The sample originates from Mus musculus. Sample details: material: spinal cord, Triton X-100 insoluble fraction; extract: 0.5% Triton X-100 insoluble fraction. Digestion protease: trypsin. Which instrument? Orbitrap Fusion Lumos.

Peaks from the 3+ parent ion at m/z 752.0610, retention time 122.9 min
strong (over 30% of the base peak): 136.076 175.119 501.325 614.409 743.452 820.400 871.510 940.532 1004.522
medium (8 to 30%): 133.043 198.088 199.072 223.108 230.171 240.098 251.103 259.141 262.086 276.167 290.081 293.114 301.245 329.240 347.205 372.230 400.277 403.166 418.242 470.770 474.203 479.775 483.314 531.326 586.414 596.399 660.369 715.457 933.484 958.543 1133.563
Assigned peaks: 133.043 [C(cam) immonium], 136.076 [Y immonium], 175.119 [y1], 223.108 [internal-SY-28], 230.171 [cleaved tag], 251.103 [internal-SY], 259.141 [y2-17], 262.086 [internal-C[Carbamidomethyl]E-28], 276.167 [y2], 290.081 [internal-C[Carbamidomethyl]E], 293.114 [internal-YE], 301.245 [a1], 329.240 [b1], 347.205 [y3], 400.277 [b2], 403.166 [internal-LC[Carbamidomethyl]E], 418.242 [y4], 474.203 [internal-EALC[Carbamidomethyl]], 483.314 [b3-18], 501.325 [b3], 531.326 [y5], 586.414 [a4], 596.399 [b4-18], 614.409 [b4], 660.369 [y6], 715.457 [a5], 743.452 [b5], 820.400 [y7], 871.510 [b6], 933.484 [y8], 940.532 [b7-18], 958.543 [b7], 1004.522 [y9], 1133.563 [y10]
Best candidate: [TMT6plex]-VATLEQSYEALC[Carbamidomethyl]ELAATR [0.99]
Formula: C94[13C]4H161N24[15N]O33S; Intensity explained: 93%; Cleavages seen: 17 of 17; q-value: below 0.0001; Taxon: Mus musculus; Residues whose order the peaks leave open: none